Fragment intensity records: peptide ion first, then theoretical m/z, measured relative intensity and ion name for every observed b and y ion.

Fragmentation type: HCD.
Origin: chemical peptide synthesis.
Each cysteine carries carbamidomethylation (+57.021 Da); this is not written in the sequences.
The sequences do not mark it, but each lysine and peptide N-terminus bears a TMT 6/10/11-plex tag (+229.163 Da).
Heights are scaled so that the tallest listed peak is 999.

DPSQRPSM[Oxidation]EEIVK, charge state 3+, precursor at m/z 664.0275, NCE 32
1. 345.1971[999] = b1
2. 376.2757[166] = y1
3. 407.2245[333] = b5²⁺
4. 475.3441[166] = y2
5. 588.4282[166] = y3
6. 823.4427[999] = y12²⁺

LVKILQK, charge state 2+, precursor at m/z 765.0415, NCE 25
1. 343.2543[579] = b1
2. 376.2757[999] = y1
3. 442.3227[500] = b2
4. 504.3343[709] = y2
5. 513.3780[80] = b5²⁺
6. 544.3838[230] = y5²⁺
7. 577.4073[330] = b6²⁺
8. 593.9180[480] = y6²⁺
9. 617.4184[559] = y3
10. 730.5024[769] = y4
11. 799.5806[639] = b3
12. 912.6647[639] = b4
13. 1025.7487[629] = b5
14. 1087.7604[549] = y5
15. 1153.8073[779] = b6
16. 1186.8287[529] = y6

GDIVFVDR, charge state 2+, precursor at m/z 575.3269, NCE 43
1. 175.1190[999] = y1
2. 287.1917[50] = b1
3. 290.1459[60] = y2
4. 389.2143[40] = y3
5. 402.2186[669] = b2
6. 515.3027[480] = b3
7. 536.2827[60] = y4
8. 614.3711[470] = b4
9. 635.3511[40] = y5
10. 748.4352[190] = y6
11. 761.4395[150] = b5
12. 860.5079[10] = b6
13. 863.4622[20] = y7
14. 975.5349[50] = b7

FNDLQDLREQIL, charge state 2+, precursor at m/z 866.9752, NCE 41
1. 377.2386[270] = b1
2. 491.2816[190] = b2
3. 606.3085[999] = b3
4. 658.3882[60] = y5
5. 719.3926[320] = b4
6. 771.4723[779] = y6
7. 847.4511[150] = b5
8. 886.4993[90] = y7
9. 962.4781[599] = b6
10. 1014.5579[60] = y8
11. 1075.5621[100] = b7
12. 1127.6418[330] = y9
13. 1242.6688[40] = y10
14. 1356.7118[60] = y11

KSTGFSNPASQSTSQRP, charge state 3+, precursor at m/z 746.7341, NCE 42
1. 116.0706[50] = y1
2. 272.1717[70] = y2
3. 294.2177[50] = b1²⁺
4. 337.7337[50] = b2²⁺
5. 388.2575[80] = b3²⁺
6. 400.2303[50] = y3
7. 416.7683[280] = b4²⁺
8. 487.2623[80] = y4
9. 490.3025[330] = b5²⁺
10. 529.7649[30] = y10²⁺
11. 533.8185[370] = b6²⁺
12. 587.4281[140] = b1
13. 588.3100[120] = y5
14. 590.8400[999] = b7²⁺
15. 639.3663[90] = b8²⁺
16. 674.4601[50] = b2
17. 674.8849[100] = b9²⁺
18. 675.3420[230] = y6
19. 718.4009[30] = b10²⁺
20. 775.5078[30] = b3
21. 782.4302[20] = b11²⁺
22. 803.4006[130] = y7
23. 832.5293[70] = b4
24. 890.4326[450] = y8
25. 961.4697[310] = y9
26. 979.5977[70] = b5
27. 1058.5225[390] = y10
28. 1066.6298[50] = b6
29. 1172.5654[50] = y11
30. 1180.6726[200] = b7
31. 1259.5974[50] = y12
32. 1463.6874[20] = y14

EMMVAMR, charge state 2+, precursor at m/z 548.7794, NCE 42
1. 175.1190[999] = y1
2. 306.1594[80] = y2
3. 359.2128[360] = b1
4. 377.1966[80] = y3
5. 476.2650[80] = y4
6. 490.2533[519] = b2
7. 607.3054[80] = y5
8. 621.2938[759] = b3
9. 720.3622[440] = b4
10. 738.3459[200] = y6
11. 791.3993[230] = b5

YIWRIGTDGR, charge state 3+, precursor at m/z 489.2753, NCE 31
1. 175.1190[40] = y1
2. 232.1404[669] = y2
3. 347.1674[10] = y3
4. 393.2336[40] = b1
5. 424.7527[110] = b4²⁺
6. 448.2150[20] = y4
7. 480.7541[10] = y8²⁺
8. 481.2947[10] = b5²⁺
9. 505.2365[140] = y5
10. 506.3176[140] = b2
11. 509.8054[20] = b6²⁺
12. 537.2961[20] = y9²⁺
13. 560.3292[20] = b7²⁺
14. 617.8427[999] = b8²⁺
15. 646.3535[70] = b9²⁺
16. 692.3969[30] = b3

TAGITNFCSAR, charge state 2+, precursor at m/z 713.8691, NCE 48
1. 175.1190[939] = y1
2. 246.1561[190] = y2
3. 331.2179[460] = b1
4. 333.1881[150] = y3
5. 402.2550[340] = b2
6. 459.2765[999] = b3
7. 493.2188[100] = y4
8. 572.3605[490] = b4
9. 640.2872[80] = y5
10. 673.4082[200] = b5
11. 754.3301[30] = y6
12. 787.4511[220] = b6
13. 855.3777[50] = y7
14. 934.5195[20] = b7
15. 1025.4833[30] = y9
16. 1096.5204[20] = y10

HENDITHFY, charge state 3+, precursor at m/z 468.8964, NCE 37
1. 182.0812[220] = y1
2. 184.1182[190] = b1²⁺
3. 248.6395[120] = b2²⁺
4. 305.6609[260] = b3²⁺
5. 329.1496[120] = y2
6. 363.1744[819] = b4²⁺
7. 367.2291[869] = b1
8. 419.7165[40] = b5²⁺
9. 466.2085[100] = y3
10. 470.2403[90] = b6²⁺
11. 496.2717[290] = b2
12. 567.2562[60] = y4
13. 610.3146[120] = b3
14. 725.3416[999] = b4
15. 838.4257[250] = b5
16. 939.4733[150] = b6

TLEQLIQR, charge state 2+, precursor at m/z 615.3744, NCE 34
1. 175.1190[999] = y1
2. 303.1775[170] = y2
3. 331.2179[420] = b1
4. 416.2616[90] = y3
5. 444.3019[250] = b2
6. 529.3456[110] = y4
7. 573.3445[619] = b3
8. 657.4042[470] = y5
9. 701.4031[829] = b4
10. 786.4468[250] = y6
11. 814.4872[959] = b5
12. 899.5309[360] = y7
13. 927.5712[519] = b6
14. 1055.6299[310] = b7